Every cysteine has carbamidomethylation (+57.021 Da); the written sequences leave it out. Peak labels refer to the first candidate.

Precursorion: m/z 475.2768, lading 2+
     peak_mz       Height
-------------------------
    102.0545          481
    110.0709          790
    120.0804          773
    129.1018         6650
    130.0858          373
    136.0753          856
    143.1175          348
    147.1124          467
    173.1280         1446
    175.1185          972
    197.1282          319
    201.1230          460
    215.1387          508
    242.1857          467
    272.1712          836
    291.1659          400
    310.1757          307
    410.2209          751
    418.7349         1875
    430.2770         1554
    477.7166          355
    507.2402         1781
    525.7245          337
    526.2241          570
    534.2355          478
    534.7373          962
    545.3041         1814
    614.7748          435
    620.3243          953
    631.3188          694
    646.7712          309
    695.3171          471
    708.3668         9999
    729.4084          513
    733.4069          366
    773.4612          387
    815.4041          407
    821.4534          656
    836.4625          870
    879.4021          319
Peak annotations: [(136.0753, "imm(Y)"), (175.1185, "y(1)"), (242.1857, "b(2)"), (410.2209, "y(7)-NH3++"), (418.7349, "y(7)++"), (430.2770, "y(4)"), (545.3041, "y(5)"), (708.3668, "y(6)"), (836.4625, "y(7)")]
Ranked matches:
1) IKYDAIAR | confident
Modifications: none
Calculated mass: 948.5393 Da
Precursor error: -0.2 ppm
Matched intensity: 44%
Bonds covered: 5 of 7
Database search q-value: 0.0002
Precursor neutral mass: 948.539 Da
Order not fixed by the main ion series: A5-A7

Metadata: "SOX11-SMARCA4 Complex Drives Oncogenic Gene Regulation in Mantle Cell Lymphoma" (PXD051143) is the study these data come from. The sample was taken from Homo sapiens. The proteins underwent trypsin digestion. The mass spectrometer used was Orbitrap Fusion Lumos, with HCD as the fragmentation method.